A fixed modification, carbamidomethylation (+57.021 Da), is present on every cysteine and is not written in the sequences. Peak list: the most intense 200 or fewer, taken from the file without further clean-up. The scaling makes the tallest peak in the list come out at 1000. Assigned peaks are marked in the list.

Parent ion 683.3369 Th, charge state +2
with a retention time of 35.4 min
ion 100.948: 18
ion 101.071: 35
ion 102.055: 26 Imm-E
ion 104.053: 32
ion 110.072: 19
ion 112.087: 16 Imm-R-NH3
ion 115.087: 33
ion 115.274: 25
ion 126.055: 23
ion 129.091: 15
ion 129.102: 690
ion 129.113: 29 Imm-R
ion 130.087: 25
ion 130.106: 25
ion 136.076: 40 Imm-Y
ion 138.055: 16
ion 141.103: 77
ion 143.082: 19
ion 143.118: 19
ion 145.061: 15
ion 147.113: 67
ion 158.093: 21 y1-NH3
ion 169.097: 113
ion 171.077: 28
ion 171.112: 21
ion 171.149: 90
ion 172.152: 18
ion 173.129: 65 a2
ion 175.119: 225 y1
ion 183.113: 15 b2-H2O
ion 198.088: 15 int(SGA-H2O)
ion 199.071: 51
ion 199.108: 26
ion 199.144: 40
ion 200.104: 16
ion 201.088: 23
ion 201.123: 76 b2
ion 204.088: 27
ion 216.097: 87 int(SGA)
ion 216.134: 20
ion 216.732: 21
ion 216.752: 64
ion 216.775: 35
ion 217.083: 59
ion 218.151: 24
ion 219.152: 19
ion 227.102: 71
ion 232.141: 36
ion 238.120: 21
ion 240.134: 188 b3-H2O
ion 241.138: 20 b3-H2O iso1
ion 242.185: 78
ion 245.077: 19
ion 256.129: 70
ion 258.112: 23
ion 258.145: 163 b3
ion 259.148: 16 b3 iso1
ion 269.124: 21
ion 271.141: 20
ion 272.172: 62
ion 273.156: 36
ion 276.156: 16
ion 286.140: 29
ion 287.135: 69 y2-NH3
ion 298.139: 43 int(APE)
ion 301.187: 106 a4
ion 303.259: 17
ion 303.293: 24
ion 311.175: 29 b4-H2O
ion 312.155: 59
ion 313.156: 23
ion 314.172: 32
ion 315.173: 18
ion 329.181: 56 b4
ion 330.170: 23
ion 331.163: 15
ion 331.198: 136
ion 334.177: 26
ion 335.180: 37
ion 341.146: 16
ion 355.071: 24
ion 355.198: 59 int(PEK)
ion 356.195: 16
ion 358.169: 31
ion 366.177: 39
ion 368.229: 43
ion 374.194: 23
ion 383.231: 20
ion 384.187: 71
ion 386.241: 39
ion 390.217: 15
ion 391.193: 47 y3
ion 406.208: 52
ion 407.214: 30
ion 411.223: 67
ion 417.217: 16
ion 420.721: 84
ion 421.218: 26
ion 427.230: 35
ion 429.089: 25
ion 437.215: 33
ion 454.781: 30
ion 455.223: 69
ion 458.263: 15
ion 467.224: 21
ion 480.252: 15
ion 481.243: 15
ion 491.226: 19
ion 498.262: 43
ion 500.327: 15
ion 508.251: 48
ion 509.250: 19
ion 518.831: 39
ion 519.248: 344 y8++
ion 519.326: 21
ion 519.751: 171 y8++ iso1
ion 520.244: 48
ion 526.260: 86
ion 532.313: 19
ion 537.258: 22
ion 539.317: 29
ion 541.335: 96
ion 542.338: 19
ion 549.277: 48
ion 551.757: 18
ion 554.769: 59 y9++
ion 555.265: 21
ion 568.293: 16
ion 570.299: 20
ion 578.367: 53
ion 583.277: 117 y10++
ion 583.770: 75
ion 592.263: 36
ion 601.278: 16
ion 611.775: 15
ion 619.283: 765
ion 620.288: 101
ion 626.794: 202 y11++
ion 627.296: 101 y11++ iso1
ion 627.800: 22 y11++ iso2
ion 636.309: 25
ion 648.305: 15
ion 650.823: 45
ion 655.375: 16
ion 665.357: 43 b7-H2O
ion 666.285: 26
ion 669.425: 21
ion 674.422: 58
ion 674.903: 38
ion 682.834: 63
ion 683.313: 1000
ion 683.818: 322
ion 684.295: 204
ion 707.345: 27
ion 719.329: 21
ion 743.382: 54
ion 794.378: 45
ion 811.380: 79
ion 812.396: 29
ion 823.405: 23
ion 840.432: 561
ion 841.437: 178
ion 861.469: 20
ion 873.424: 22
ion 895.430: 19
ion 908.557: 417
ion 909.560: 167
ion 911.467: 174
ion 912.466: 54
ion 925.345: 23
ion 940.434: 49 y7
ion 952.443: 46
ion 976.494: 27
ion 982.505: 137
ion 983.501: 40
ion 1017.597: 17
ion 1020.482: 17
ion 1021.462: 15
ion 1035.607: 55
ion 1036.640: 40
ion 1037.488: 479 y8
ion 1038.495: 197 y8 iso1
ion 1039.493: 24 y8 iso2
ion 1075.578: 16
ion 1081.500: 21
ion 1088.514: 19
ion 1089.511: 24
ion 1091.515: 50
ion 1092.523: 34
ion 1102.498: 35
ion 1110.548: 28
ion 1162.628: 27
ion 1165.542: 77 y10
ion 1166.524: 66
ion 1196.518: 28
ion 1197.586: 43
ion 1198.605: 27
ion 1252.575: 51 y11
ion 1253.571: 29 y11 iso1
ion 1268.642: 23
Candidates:
- ISGAPEKYESER [0.99]
Monoisotopic mass: 1364.6572 Da | Mass error: +1.5 ppm | Share of listed intensity explained: 25% | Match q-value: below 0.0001 | Organism: Homo sapiens
Further peaks fit a co-eluting peptide: VADEGTSASPGGYR (2+, m/z 683.82): b2 171.11, b3 286.14, y5 549.28, y6 636.31, y7 707.35, y8 794.38, y9 895.43, y10 952.44, y12 1196.52

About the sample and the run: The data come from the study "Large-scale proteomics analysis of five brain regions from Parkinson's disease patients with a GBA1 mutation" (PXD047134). Material from Homo sapiens was analysed. Sample details: material: brain tissue; clinical group: idiopathic Parkinson's disease. Peptides were generated by digestion with trypsin. Measured on Q Exactive HF (HCD).